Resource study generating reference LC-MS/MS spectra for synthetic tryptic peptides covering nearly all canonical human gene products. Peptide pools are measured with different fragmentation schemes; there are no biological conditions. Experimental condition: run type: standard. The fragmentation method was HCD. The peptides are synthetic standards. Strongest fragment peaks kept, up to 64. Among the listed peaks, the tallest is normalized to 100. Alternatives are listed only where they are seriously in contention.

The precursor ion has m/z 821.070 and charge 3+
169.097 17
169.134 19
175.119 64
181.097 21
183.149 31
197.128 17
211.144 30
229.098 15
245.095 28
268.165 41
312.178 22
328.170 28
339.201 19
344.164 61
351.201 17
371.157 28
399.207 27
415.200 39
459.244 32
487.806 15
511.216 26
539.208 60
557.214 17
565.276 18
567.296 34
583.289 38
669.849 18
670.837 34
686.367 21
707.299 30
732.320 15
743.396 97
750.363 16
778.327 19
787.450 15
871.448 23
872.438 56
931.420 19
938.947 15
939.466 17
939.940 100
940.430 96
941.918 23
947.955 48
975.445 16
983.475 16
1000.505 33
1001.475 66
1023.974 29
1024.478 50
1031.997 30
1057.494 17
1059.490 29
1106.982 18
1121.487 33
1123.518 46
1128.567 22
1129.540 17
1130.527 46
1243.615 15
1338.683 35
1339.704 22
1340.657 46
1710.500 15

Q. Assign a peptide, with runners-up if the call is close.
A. {"MPVAPAPSADGEPLQEQGGGLFHR": "99%"}

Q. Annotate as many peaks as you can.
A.
- 175.119: y1
- 229.098: b2
- 268.165: int. PVA
- 312.178: y2
- 328.170: b3
- 339.201: int. PLQ
- 371.157: int. PSAD
- 399.207: b4
- 459.244: y3
- 567.296: b6
- 669.849: y12(2+)
- 686.367: y6
- 743.396: y7
- 871.448: y8
- 938.947: y18-H2O(2+)
- 947.955: y18(2+)
- 983.475: y19(2+)
- 1000.505: y9
- 1031.997: y20(2+)
- 1123.518: b12
- 1128.567: y10
- 1338.683: y12

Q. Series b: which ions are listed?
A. b2, b3, b4, b6 and b12.